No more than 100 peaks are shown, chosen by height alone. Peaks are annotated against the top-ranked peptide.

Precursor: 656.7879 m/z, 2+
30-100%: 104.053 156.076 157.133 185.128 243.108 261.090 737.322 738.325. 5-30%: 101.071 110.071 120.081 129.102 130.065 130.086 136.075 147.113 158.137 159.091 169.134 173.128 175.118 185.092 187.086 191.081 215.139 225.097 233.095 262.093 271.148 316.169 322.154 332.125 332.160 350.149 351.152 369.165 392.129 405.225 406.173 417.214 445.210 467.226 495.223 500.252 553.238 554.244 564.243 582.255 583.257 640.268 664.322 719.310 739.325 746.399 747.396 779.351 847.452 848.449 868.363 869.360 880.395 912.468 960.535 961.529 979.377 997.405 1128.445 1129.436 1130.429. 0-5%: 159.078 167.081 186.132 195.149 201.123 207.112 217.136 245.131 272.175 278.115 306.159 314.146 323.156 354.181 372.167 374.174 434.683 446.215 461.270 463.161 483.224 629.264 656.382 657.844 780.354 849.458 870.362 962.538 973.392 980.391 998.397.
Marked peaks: 156.076 -> y1, 243.108 -> y2, 406.173 -> y3, 553.238 -> y4, 640.268 -> y5, 737.322 -> y6, 369.165 -> y6^2, 868.363 -> y7, 434.683 -> y7^2, 997.405 -> y8, 1128.445 -> y9, 185.128 -> b2, 316.169 -> b3, 445.210 -> b4, 225.097 -> y2-18, 719.310 -> y6-18, 157.133 -> a2, 417.214 -> a4, 167.081 -> internal PS-18, 185.092 -> internal PS, 217.136 -> internal IM-28, 233.095 -> internal ME-28, 245.131 -> internal IM, 261.090 -> internal ME, 332.160 -> internal PSF, 374.174 -> internal IME, 392.129 -> internal MEM, 495.223 -> internal PSFY, 582.255 -> internal PSFYS, 104.053 -> immonium M, 110.071 -> immonium H, 120.081 -> immonium F, 136.075 -> immonium Y, 158.137 -> a2 13C, 186.132 -> b2 13C, 262.093 -> internal ME 13C, 446.215 -> b4 13C, 554.244 -> y4 13C, 583.257 -> internal PSFYS 13C, 738.325 -> y6 13C, 739.325 -> y6 13C2, 869.360 -> y7 13C, 870.362 -> y7 13C2
Sequences that fit:
1) AIMEMPSFYSH (99%)
Modified residues: none
Elemental formula: C59H85N13O17S2
Precursor mass error: -1.2 ppm
Intensity explained: 68%
Backbone bonds with an ion: 9 of 10
Taxon: Homo sapiens
Likely co-fragmented peptide: YWITGLDSNLK, charge 2, m/z 655.34; its peaks: 147.113 -> y1, 350.149 -> b2, 461.270 -> y4, 746.399 -> y7, 847.452 -> y8, 960.535 -> y9

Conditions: Sample organism: Homo sapiens. Sample conditions: strain: K562; treatment: none (nuclear proteome); extract: nuclear extract, FASP digest; method: label-free, SAX fractionation; fraction: SAX pH 6. Fragmentation method: HCD.